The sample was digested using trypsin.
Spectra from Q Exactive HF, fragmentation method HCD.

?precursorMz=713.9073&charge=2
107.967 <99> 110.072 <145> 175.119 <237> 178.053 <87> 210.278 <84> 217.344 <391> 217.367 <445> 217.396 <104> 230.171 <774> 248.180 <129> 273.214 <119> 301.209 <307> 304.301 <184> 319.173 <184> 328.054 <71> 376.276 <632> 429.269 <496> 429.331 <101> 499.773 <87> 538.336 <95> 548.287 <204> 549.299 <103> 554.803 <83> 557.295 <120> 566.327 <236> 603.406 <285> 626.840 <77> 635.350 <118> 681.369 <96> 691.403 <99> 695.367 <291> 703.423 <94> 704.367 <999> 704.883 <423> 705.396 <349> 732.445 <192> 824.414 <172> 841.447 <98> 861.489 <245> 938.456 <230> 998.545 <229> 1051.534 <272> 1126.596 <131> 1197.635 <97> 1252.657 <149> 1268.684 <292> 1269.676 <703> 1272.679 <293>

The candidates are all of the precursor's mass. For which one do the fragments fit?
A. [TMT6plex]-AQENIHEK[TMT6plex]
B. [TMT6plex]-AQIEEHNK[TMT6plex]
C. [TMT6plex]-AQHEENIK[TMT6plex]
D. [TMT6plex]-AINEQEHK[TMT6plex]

C
Count of matched b and y ions: 7 for A, 7 for B, 14 for C and 4 for D.

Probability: 99%
What each peak is: 110.072 is imm(H), 230.171 is cleaved tag, 273.214 is a1, 301.209 is b1, 376.276 is y1, 429.269 is b2, 499.773 is y6²⁺, 538.336 is a3, 549.299 is b3-NH3, 554.803 is y7-H2O²⁺, 566.327 is b3, 603.406 is y3, 695.367 is b4, 705.396 is precursor-NH3²⁺, 732.445 is y4, 824.414 is b5, 861.489 is y5, 938.456 is b6, 998.545 is y6, 1051.534 is b7, 1126.596 is y7